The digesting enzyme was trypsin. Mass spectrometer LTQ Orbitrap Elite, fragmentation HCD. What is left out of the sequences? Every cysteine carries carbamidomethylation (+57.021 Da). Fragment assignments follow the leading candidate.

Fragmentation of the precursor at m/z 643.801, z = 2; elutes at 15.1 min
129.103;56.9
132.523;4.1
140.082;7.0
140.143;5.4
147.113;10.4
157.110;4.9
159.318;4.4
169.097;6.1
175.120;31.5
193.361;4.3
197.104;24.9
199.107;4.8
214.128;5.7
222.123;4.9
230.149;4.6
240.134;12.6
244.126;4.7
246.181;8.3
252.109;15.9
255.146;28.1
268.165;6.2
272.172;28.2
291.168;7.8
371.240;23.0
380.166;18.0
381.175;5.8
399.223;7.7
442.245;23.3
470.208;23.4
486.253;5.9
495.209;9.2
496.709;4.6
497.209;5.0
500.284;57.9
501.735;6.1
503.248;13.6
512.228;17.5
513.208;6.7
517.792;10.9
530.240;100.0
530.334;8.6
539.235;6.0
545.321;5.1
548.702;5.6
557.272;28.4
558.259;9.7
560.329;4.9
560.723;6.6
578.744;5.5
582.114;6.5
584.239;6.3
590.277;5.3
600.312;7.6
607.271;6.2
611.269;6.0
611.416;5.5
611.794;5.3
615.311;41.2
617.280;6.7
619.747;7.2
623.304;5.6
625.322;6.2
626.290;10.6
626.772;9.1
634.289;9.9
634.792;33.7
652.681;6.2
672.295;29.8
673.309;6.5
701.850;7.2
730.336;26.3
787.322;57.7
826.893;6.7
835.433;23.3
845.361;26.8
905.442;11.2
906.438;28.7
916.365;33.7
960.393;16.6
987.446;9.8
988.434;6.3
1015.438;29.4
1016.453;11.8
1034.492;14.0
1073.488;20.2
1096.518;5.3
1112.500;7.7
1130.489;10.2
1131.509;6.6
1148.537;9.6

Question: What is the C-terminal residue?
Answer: Residue: arginine (R).

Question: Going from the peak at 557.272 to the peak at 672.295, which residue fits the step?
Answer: The match is aspartate (D): gap 115.023, residue mass 115.027.

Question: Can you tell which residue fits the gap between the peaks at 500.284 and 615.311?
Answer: The residue mass of aspartate (D) is 115.027, which matches the gap of 115.027.

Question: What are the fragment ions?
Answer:
157.110  y1-18
175.120  y1
197.104  b2-17
214.128  b2
255.146  y2-17
272.172  y2
371.240  y3
442.245  b4
500.284  y4
557.272  b5
615.311  y5
634.792  prec-18(2+)
672.295  b6
730.336  y6
787.322  b7
845.361  y7
916.365  b8
960.393  y8
987.446  a9
1015.438  b9
1073.488  y9
1112.500  b10

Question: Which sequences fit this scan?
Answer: {"GRLDDDDEVPR": "99%"}